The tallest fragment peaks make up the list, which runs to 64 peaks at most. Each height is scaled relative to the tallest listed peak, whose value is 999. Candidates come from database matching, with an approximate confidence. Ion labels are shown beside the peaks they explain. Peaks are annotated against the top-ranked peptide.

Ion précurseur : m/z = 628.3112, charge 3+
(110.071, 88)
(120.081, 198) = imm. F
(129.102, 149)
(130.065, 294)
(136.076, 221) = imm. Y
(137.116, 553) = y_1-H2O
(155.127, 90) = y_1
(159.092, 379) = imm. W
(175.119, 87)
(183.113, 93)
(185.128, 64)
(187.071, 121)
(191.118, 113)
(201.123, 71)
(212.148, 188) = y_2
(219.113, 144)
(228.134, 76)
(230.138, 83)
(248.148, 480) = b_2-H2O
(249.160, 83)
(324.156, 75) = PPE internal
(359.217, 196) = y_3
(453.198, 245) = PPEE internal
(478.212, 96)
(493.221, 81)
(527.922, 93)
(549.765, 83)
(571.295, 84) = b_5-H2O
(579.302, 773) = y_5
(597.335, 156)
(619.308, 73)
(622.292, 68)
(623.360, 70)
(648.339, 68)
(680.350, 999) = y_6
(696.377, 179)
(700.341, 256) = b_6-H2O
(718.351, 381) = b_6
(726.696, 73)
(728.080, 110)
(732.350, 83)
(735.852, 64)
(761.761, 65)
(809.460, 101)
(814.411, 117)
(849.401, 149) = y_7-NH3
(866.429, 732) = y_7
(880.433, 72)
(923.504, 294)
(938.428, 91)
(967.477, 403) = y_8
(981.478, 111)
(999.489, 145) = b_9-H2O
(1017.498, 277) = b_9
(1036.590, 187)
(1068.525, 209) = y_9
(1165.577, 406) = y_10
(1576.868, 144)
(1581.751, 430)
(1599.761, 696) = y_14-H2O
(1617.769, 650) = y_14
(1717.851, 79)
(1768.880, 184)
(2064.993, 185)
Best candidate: EK[Label:13C(6)15N(2)]PPEEPTTWTGYFGK[Label:13C(6)15N(2)]
Match confidence: almost certain
Modified residues: a heavy SILAC label on K2 and a heavy SILAC label on K16 | Calculated monoisotopic mass: 1881.9120 Da | Mass error: -0.1 ppm | Cleavages seen: 10 of 15 | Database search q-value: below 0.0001 | From protein: WD repeat domain phosphoinositide-interacting protein 2 (WIPI2, Q9Y4P8) | Location: 282-297 | Order not shown by the fragments: E1-K2, P3-E6, G12-Y13

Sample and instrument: The sample analysed here came from Homo sapiens. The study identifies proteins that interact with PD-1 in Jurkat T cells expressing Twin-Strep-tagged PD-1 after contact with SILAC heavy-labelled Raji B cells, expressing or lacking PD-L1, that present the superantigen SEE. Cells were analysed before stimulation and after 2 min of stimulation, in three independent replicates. Conditions of this sample: strain: Jurkat T cells with heavy-labelled Raji B cells; material: PD-1-OST affinity-purified complexes from cell lysate; extract: Strep-Tactin affinity purification. Proteolysis: trypsin. The mass spectrometer was Orbitrap Fusion Lumos. The peak lists were processed by MaxQuant, which moves fragments of known charge to their 1+ m/z.